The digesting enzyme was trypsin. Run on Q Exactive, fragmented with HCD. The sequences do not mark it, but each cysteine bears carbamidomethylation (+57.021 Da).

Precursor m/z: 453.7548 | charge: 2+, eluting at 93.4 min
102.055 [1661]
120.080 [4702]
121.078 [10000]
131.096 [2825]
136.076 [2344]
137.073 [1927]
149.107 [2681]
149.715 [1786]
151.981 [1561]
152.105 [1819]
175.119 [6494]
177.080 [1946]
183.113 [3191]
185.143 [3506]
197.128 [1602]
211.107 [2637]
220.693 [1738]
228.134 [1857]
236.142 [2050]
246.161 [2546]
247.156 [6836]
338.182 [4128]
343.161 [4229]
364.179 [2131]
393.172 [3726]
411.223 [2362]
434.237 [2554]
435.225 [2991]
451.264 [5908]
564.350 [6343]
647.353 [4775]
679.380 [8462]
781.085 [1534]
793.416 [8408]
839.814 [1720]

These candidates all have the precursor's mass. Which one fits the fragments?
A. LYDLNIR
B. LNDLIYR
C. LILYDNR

B, that is, LNDLIYR. In terms of matched b and y ions, the counts are 2 for A, 8 for B and 2 for C.

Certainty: very high
Marked peaks:
136.076,immonium Y
175.119,y1
211.107,b2-17
228.134,b2
338.182,y2
343.161,b3
434.237,y3-17
451.264,y3
564.350,y4
679.380,y5
793.416,y6